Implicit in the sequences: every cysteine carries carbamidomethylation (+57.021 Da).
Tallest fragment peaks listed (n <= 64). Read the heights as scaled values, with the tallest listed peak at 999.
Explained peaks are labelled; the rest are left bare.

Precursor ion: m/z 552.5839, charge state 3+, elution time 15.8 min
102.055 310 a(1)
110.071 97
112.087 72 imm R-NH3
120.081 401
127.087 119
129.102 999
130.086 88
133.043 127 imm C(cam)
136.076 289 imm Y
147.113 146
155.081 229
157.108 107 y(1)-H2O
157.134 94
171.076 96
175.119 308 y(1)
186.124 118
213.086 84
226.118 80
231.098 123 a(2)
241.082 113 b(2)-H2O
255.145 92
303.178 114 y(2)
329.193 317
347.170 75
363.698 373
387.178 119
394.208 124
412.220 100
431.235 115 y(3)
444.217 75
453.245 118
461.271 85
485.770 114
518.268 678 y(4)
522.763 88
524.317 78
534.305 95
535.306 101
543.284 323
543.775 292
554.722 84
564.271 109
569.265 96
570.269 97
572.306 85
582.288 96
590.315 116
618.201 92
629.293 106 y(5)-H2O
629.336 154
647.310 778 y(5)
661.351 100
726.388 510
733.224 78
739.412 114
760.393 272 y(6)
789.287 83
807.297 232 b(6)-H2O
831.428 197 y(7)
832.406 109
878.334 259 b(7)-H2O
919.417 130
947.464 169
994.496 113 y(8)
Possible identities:
* EECDKYALQ[Deamidated]SQQR (near certain)
Mods: deamidation on Q9
Formula: C67H106N20O27S
Error: +2.5 ppm
Backbone bonds with an ion: 8 of 12
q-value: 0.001
Protein match: 3-ketoacyl-CoA thiolase, mitochondrial (ACAA2, P42765)
Neutral mass: 1654.730 Da
Residues whose order the peaks leave open: E1-K5

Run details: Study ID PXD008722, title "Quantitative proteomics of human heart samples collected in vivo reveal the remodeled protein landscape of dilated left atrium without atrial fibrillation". Sample origin: Homo sapiens. The sample: material: right atrium biopsy; clinical group: mitral valve regurgitation; fraction: 6. The peptides come from proteins digested with trypsin. The spectra come from Q Exactive, and fragmentation was by HCD.